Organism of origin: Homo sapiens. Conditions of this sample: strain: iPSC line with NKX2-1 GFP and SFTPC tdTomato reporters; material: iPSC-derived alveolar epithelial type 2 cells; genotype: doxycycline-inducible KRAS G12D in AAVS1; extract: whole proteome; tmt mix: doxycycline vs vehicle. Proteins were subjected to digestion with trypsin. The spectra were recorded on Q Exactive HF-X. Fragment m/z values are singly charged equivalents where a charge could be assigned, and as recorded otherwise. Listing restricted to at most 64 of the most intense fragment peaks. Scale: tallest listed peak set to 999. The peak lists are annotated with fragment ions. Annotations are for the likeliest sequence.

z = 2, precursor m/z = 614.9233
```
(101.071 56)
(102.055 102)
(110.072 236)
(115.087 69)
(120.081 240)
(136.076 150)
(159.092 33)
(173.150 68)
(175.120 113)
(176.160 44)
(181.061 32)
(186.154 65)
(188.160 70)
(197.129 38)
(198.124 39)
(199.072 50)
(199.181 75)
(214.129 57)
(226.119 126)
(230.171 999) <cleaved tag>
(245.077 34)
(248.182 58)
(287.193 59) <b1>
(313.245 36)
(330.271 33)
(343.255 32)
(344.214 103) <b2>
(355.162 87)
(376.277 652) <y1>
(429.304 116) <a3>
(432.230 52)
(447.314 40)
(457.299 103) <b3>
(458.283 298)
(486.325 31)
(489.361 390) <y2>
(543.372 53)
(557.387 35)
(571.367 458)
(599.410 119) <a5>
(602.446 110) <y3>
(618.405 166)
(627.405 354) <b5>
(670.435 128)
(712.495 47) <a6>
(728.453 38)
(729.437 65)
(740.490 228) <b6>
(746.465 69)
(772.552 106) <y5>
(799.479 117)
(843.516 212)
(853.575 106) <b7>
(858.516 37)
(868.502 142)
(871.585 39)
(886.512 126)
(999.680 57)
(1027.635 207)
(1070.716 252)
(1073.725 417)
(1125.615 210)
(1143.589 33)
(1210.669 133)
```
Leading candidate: [TMT6plex]-GGLGLILK[TMT6plex]
Estimated probability: 99%
Error: +0.0 ppm; Matched intensity: 39%; Backbone bonds with an ion: 6 of 7; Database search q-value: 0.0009; Protein's organism: Homo sapiens; Precursor neutral mass: 1227.832 Da; Stretches of unproven order: G4-L5